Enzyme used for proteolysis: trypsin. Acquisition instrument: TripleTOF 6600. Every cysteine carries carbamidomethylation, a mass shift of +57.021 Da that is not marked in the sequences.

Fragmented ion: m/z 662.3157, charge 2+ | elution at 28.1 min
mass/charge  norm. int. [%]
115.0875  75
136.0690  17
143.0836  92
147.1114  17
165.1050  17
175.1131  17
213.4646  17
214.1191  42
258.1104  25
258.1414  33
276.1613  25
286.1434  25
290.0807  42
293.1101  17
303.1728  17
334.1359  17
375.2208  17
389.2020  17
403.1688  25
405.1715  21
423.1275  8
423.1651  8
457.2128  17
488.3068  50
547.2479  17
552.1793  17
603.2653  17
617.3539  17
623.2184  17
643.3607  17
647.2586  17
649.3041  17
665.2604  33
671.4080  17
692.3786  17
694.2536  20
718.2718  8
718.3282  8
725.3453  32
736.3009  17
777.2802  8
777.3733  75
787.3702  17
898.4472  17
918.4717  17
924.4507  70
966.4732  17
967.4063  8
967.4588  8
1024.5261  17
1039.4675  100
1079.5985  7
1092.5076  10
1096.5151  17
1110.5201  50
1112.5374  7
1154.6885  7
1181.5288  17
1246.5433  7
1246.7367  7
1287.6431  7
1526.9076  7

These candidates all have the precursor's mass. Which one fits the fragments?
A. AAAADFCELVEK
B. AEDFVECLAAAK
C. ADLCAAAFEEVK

AAAADFCELVEK, choice A.

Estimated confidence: firm, 99%
Labelled peaks: y8 = 1039.4675, b2 = 143.0836, a2 = 115.0875, y6 = 777.3733, y7 = 924.4507, y4 = 488.3068, y9 = 1110.5201, b3 = 214.1191, CE internal = 290.0807, y2-H2O = 258.1414, y1 = 147.1114, ADF internal = 334.1359, y3 = 375.2208, b6 = 547.2479, y5 = 617.3539, y10 = 1181.5288, y9-H2O = 1092.5076